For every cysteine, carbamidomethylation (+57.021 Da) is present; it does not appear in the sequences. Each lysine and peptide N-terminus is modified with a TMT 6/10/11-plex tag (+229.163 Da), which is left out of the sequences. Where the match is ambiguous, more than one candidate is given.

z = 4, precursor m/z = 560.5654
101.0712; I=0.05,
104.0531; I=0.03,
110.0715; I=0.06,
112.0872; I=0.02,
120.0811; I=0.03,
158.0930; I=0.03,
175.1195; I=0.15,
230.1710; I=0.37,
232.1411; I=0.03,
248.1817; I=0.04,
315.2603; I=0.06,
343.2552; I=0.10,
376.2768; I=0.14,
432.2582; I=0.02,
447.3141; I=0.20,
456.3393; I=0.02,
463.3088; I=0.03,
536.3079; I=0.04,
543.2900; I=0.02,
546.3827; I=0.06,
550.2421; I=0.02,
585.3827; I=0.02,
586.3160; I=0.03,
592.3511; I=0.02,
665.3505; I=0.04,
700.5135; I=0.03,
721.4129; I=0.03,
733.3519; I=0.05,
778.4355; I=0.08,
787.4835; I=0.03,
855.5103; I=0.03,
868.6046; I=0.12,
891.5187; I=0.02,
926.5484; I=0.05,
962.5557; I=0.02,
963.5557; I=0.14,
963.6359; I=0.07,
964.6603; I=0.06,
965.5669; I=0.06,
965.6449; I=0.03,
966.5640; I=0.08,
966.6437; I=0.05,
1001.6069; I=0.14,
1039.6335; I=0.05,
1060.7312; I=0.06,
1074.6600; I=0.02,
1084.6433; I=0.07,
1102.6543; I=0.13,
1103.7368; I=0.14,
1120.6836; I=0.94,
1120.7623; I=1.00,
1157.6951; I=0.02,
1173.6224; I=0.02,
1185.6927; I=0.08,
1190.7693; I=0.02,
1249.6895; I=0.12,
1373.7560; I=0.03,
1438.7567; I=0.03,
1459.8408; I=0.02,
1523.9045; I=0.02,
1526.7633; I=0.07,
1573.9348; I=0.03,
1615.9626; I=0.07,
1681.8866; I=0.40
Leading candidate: LKEGDTM[+15.9949]MGQQVAK (prob. 0.85); else LKEGDTMM[+15.9949]GQQVAK (prob. 0.15)
Mods: oxidation on M7
Calculated mass: 2238.2321 Da
Precursor error: +0.2 ppm
Explained intensity: 27%
Bonds covered: 8 of 13
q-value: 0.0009
Residues whose order the peaks leave open: E3-D5, M8-Q11
Matched peaks under the best match:
m/z 101.0712: Q immonium
m/z 104.0531: M immonium
m/z 230.1710: whole tag
m/z 315.2603: a1
m/z 343.2552: b1
m/z 376.2768: y1
m/z 447.3141: y2
m/z 546.3827: y3
m/z 700.5135: b2
m/z 1001.6069: b5
m/z 1074.6600: a6
m/z 1084.6433: b6-H2O
m/z 1102.6543: b6
m/z 1185.6927: b7-CH4SO
m/z 1249.6895: b7
m/z 1373.7560: b9-CH4SO

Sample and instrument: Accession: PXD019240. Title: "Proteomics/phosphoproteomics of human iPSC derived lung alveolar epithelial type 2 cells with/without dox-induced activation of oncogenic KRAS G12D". The sample originates from Homo sapiens. Sample conditions: strain: iPSC line with NKX2-1 GFP and SFTPC tdTomato reporters; material: iPSC-derived alveolar epithelial type 2 cells; genotype: doxycycline-inducible KRAS G12D in AAVS1; extract: whole proteome; tmt mix: doxycycline vs vehicle. Peptides were produced with trypsin as the protease. The measurements were made on Q Exactive HF-X. Processing: isotope clusters collapsed and converted to charge 1; other peaks left as measured.